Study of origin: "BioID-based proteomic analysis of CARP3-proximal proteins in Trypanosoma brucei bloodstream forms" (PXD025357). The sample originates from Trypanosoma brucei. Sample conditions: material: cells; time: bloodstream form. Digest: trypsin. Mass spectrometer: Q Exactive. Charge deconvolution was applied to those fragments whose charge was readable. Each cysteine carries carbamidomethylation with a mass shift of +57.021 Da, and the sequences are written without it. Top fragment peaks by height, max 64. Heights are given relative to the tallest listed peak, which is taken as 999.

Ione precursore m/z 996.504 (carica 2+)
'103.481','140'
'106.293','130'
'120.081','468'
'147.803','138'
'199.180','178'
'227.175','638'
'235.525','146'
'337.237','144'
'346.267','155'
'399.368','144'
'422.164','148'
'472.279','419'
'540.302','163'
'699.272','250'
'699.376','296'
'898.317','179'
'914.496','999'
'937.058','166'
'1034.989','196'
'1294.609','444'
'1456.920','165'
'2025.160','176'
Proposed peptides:
1) LIVTDGVFSMDGDVAPLDK: 60%
What each peak is: {"y4": 472.28, "y12": 1294.61, "b2": 227.18, "b9-H2O": 914.50, "a2": 199.18, "immonium F": 120.08}